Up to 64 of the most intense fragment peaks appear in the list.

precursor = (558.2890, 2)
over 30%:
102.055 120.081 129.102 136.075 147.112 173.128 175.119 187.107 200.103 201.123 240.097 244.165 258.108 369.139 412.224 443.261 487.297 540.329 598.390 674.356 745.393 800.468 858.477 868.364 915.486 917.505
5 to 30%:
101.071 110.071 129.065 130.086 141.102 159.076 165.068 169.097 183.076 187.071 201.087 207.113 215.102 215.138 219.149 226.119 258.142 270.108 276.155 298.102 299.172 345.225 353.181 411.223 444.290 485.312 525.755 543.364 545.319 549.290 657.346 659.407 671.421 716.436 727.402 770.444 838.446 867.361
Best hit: EGEAMLAAVPK
P(correct): 0.99
Mods: none; Theoretical neutral mass: 1114.5692 Da; Bond coverage: 6 of 10; Taxon: Vibrio cholerae; Observed mass: 1114.563 Da; Order taken from the database: E1-G2, A4-M5, A7-V9
Identified fragments:
y(1) +K: 147.112
y(2) +P: 244.165
y(5) +AAV: 485.312
y(6) +L: 598.390
y(8) +AM: 800.468
b(2) +EG: 187.071
y(1)-H2O: 129.102
y(1)-NH3: 130.086
b(3)-H2O: 298.102
b(4)-H2O: 369.139
a(1): 102.055
a(2): 159.076
p-H2O++: 549.290
int(GEA-H2O): 240.097
int(GEA): 258.108

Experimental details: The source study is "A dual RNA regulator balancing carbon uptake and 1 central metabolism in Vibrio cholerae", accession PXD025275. Derived from Vibrio cholerae O1 biovar El Tor str. N16961. Sample details: material: cell lysate immunoprecipitate; genotype: wild type with empty vector control; treatment: anti-FLAG pull-down; medium: LB; time: mid-log phase. Protein digestion was performed with trypsin. The spectra come from Q Exactive Plus, and fragmentation was by HCD.